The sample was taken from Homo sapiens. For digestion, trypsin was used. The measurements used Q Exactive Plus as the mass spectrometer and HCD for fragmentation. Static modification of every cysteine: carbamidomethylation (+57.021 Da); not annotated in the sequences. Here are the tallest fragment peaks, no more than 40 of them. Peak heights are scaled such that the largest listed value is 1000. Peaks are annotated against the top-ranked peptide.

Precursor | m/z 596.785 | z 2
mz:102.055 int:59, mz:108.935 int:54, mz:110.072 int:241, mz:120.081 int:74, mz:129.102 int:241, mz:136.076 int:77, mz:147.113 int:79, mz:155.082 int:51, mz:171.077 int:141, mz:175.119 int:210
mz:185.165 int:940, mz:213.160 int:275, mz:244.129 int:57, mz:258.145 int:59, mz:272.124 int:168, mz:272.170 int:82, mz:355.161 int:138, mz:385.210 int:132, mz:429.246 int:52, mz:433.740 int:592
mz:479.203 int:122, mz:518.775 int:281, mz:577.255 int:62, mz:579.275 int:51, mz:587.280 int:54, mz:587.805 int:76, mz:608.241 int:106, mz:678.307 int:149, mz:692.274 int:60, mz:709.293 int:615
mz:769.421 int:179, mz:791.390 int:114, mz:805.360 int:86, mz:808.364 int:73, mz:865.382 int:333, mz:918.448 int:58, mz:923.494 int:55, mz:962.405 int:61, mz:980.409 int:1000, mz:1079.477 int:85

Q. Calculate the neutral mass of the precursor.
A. By the relation M = (m/z − 1.00728) × 2, M is 1191.555 Da.

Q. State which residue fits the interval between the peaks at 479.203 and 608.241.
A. The two peaks differ by 129.038; this matches glutamate (E), residue mass 129.043.

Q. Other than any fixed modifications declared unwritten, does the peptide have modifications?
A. None.

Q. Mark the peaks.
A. 102.055 = Imm-E | 175.119 = y1+ | 185.165 = a2+ | 213.160 = b2+ | 258.145 = internal GVT | 272.124 = internal VDG | 385.210 = b4+ | 479.203 = y4+ | 608.241 = y5+ | 709.293 = y6+ | 808.364 = y7+ | 865.382 = y8+ | 962.405 = y9-H2O+ | 980.409 = y9+ | 1079.477 = y10+

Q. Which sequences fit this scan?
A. LVDGVTECSGR - high

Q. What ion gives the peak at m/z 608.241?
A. m/z 608.241: y5+, the last 5 residues (ECSGR), charge 1+.